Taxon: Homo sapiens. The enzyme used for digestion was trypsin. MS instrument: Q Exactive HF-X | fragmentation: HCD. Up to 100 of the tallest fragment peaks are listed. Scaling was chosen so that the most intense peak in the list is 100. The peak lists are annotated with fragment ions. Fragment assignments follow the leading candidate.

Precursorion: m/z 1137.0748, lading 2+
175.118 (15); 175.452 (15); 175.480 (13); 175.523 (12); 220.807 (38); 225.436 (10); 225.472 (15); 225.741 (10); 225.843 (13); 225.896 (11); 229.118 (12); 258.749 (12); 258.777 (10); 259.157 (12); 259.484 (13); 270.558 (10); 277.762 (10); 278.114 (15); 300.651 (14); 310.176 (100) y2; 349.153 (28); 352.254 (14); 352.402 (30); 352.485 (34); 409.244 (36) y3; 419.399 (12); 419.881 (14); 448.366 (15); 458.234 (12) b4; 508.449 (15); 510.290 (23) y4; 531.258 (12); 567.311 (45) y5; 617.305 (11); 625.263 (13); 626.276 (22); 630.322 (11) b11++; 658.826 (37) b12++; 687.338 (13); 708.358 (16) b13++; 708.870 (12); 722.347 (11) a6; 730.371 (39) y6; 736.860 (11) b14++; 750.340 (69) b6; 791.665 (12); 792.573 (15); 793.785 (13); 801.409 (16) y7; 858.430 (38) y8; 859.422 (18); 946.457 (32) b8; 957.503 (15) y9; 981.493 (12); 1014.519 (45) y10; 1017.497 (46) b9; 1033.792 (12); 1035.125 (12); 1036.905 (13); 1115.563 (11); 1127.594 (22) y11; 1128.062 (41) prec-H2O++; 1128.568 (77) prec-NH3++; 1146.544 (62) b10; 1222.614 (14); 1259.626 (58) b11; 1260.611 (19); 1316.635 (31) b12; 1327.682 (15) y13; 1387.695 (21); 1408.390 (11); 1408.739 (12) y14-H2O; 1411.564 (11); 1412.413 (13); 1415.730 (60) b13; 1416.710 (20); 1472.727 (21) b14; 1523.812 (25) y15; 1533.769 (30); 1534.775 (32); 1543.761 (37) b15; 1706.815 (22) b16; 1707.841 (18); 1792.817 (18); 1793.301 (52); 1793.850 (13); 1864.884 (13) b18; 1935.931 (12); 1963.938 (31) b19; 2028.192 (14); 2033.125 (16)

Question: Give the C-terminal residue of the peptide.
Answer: Residue: lysine (K).

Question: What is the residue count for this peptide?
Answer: It contains 21 residues.

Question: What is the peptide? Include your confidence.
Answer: [+42.0106]-ATSRYEPVAEIGVGAYGTVYK [0.99]

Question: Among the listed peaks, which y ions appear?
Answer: y2, y3, y4, y5, y6, y7, y8, y9, y10, y11, y13 and y15.

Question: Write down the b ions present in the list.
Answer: b4, b6, b8, b9, b10, b11, b12, b13, b14, b15, b16, b18 and b19.